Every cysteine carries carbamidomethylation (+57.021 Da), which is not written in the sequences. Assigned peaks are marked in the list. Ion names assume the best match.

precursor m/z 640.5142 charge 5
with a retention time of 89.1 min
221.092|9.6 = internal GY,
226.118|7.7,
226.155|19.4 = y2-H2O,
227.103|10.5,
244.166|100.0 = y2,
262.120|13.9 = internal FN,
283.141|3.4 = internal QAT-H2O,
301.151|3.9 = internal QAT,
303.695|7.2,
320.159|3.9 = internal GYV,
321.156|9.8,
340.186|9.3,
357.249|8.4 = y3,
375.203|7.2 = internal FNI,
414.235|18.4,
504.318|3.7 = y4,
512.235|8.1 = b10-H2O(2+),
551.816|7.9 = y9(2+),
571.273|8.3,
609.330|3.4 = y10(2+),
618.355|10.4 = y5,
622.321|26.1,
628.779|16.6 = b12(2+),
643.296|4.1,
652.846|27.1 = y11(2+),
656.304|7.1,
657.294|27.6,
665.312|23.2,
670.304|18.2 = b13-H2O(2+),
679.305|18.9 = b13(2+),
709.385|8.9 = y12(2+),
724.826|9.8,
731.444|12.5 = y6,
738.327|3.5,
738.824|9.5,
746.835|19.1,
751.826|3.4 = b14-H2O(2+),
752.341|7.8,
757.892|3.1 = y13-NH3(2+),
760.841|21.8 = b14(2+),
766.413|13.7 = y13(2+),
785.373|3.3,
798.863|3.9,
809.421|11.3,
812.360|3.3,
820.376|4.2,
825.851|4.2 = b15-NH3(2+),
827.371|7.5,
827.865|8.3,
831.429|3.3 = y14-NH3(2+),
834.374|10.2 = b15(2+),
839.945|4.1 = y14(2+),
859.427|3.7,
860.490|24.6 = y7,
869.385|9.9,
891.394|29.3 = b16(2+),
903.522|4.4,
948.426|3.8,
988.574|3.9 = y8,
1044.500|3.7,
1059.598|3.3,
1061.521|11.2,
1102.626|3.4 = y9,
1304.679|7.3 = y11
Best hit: GAGYVLKDQATNTYFNISDNKEINFLPK and a calcium ion in place of two protons (+37.947 Da), position not fixed by the fragments 90%
Precursor neutral mass: 3197.535 Da

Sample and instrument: The sample was sourced from Streptococcus mutans serotype C. The sample: material: cytoplasmic membrane; medium: Terleckyj defined medium; genotype: srtA deletion. The enzyme used for digestion was trypsin. Spectra from Q Exactive HF.